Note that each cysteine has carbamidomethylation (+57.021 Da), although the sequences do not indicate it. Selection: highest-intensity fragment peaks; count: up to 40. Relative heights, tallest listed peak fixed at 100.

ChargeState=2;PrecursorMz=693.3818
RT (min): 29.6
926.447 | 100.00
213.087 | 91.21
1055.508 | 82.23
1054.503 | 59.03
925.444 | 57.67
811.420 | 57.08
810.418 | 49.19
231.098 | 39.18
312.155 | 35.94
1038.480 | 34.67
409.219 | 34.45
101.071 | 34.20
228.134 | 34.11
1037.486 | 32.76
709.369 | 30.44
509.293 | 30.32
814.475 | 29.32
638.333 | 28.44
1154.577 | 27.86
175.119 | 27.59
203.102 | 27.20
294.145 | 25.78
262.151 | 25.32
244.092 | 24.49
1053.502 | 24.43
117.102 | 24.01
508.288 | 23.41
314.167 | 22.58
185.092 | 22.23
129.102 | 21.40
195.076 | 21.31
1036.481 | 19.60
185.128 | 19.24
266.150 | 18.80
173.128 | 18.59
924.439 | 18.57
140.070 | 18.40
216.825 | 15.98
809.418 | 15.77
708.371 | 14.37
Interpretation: LAELEQLAADKGK [weak, 60%]; alternatively none of these [weak, 40%]
Fragment matches:
926.447 | 100.00 ?
213.087 | 91.21 ?
1055.508 | 82.23 ?
1054.503 | 59.03 ?
925.444 | 57.67 ?
811.420 | 57.08 ?
810.418 | 49.19 ?
231.098 | 39.18 ?
312.155 | 35.94 ?
1038.480 | 34.67 ?
409.219 | 34.45 ?
101.071 | 34.20 immonium Q
228.134 | 34.11 ?
1037.486 | 32.76 ?
709.369 | 30.44 ?
509.293 | 30.32 ?
814.475 | 29.32 ?
638.333 | 28.44 ?
1154.577 | 27.86 ?
175.119 | 27.59 ?
203.102 | 27.20 ?
294.145 | 25.78 ?
262.151 | 25.32 ?
244.092 | 24.49 ?
1053.502 | 24.43 ?
117.102 | 24.01 ?
508.288 | 23.41 ?
314.167 | 22.58 b3
185.092 | 22.23 ?
129.102 | 21.40 y1-H2O
195.076 | 21.31 ?
1036.481 | 19.60 ?
185.128 | 19.24 b2
266.150 | 18.80 ?
173.128 | 18.59 ?
924.439 | 18.57 ?
140.070 | 18.40 ?
216.825 | 15.98 ?
809.418 | 15.77 ?
708.371 | 14.37 ?

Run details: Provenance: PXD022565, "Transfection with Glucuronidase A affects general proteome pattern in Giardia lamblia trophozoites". The biological source of the sample is Giardia duodenalis assemblage B. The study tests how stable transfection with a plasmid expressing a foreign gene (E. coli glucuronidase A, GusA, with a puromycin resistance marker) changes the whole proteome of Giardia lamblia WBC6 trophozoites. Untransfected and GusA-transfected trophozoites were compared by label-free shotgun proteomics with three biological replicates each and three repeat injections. Experimental condition: strain: WBC6; material: trophozoites; genotype: wild type (untransfected); medium: modified TYI-S-33. Enzyme: trypsin. Instrument and fragmentation method: Q Exactive HF, HCD.